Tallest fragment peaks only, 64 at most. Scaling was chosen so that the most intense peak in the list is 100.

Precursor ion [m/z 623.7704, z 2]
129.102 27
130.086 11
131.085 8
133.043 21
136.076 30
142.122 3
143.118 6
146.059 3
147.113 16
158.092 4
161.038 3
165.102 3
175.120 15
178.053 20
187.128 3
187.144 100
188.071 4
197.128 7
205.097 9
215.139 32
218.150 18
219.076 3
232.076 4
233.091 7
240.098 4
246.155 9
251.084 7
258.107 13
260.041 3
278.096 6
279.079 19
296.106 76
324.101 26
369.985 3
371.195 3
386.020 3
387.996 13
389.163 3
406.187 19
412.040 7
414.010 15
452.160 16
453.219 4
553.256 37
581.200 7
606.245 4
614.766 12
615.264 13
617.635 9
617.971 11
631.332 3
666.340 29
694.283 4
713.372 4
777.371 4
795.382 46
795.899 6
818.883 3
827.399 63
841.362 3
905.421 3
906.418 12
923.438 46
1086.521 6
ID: C(cam)YQELFC(cam)AR (near certain)
Mods: carbamidomethylation on C1 and carbamidomethylation on C7 | Elemental formula: C53H79N15O16S2 | Explained intensity: 50% | Bond coverage: 8 of 8 | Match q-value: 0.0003 | Source protein: Paxillin-B (paxB, Q8MML5) | Residues: 386-394 | Taxon: Dictyostelium discoideum | Precursor neutral mass: 1245.526 Da
Peak assignments: a1 (133.043), Imm-Y (136.076), y1-NH3 (158.092), y1 (175.120), internal C(cam)A (232.076), internal QE-H2O (240.098), y2 (246.155), internal QE (258.107), a2 (296.106), b2 (324.101), internal QEL (371.195), y3-NH3 (389.163), y3 (406.187), b3 (452.160), y7-H2O²⁺ (453.219), y4 (553.256), b4 (581.200), prec-H2O²⁺ (614.766), prec-NH3²⁺ (615.264), y5 (666.340), b5 (694.283), y6-H2O (777.371), y6 (795.382), b6 (841.362), y7-H2O (905.421), y7-NH3 (906.418), y7 (923.438), y8 (1086.521)

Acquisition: organism=Dictyostelium discoideum. The sample: strain: AX3; genotype: wild type; treatment: immunoprecipitation with anti-O-Ser-fucose antibody; extract: anti-FOS immunoprecipitate. Protease used: trypsin. Spectra from Q Exactive Plus, fragmentation method HCD.